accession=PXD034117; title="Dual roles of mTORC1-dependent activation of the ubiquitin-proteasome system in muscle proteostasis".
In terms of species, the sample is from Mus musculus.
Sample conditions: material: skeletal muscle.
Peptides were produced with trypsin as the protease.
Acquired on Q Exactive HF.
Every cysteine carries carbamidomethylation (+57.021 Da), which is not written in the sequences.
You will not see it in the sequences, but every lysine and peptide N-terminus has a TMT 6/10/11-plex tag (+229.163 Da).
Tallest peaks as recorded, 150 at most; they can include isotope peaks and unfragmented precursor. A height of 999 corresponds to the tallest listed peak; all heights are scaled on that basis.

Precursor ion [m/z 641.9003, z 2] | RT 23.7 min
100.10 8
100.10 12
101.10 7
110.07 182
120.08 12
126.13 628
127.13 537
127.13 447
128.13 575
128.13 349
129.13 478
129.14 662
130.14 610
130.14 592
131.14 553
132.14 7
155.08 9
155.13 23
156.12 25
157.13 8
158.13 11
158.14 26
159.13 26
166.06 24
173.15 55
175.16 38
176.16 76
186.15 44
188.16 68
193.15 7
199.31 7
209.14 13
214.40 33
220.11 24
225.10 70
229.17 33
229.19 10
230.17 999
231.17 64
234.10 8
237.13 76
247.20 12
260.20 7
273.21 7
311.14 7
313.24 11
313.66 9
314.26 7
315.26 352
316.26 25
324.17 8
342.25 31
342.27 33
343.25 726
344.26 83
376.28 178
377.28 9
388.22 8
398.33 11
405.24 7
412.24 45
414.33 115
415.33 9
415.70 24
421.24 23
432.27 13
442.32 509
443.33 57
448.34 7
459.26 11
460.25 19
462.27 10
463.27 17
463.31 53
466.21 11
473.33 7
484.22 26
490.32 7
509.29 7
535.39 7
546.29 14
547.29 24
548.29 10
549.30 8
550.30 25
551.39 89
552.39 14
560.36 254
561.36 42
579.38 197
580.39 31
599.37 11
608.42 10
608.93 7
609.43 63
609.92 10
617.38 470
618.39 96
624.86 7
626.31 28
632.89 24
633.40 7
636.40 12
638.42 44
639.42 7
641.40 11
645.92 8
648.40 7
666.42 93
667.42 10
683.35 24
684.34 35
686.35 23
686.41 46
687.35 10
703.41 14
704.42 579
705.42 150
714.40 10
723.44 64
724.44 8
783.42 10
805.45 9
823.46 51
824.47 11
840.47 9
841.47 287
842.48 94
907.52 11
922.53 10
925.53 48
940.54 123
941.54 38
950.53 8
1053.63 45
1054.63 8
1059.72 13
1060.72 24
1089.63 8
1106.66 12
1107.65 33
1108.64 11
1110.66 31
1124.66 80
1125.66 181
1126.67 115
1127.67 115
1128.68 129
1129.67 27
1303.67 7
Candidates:
1. LVHSGPSK (0.99)
Formula: C52[13C]8H101N13[15N]2O15
Explained intensity: 84%
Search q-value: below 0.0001
Precursor neutral mass: 1281.786 Da
Interpreted peaks: [(110.07, "immonium H"), (126.13, "tag reporter"), (127.13, "tag reporter"), (127.13, "tag reporter"), (128.13, "tag reporter"), (128.13, "tag reporter"), (129.13, "tag reporter"), (129.14, "tag reporter"), (130.14, "tag reporter"), (130.14, "tag reporter"), (131.14, "tag reporter"), (132.14, "tag reporter iso1"), (155.08, "internal-GP"), (209.14, "internal-VH-CO"), (225.10, "internal-HS"), (230.17, "cleaved tag"), (231.17, "cleaved tag iso1"), (237.13, "internal-VH"), (315.26, "a1"), (316.26, "a1 iso1"), (324.17, "internal-VHS"), (343.25, "b1"), (344.26, "b1 iso1"), (376.28, "y1"), (377.28, "y1 iso1"), (412.24, "y6-H2O++"), (414.33, "a2"), (415.33, "a2 iso1"), (421.24, "y6++"), (442.32, "b2"), (443.33, "b2 iso1"), (462.27, "y7-NH3++"), (463.31, "y2"), (551.39, "a3"), (552.39, "a3 iso1"), (560.36, "y3"), (561.36, "y3 iso1"), (579.38, "b3"), (580.39, "b3 iso1"), (599.37, "y4-H2O"), (617.38, "y4"), (618.39, "y4 iso1"), (632.89, "parent-H2O++"), (638.42, "a4"), (639.42, "a4 iso1"), (648.40, "b4-H2O"), (666.42, "b4"), (667.42, "b4 iso1"), (704.42, "y5"), (705.42, "y5 iso1"), (723.44, "b5"), (724.44, "b5 iso1"), (823.46, "y6-H2O"), (824.47, "y6-H2O iso1"), (841.47, "y6"), (842.48, "y6 iso1"), (907.52, "b7"), (922.53, "y7-H2O"), (940.54, "y7"), (941.54, "y7 iso1")]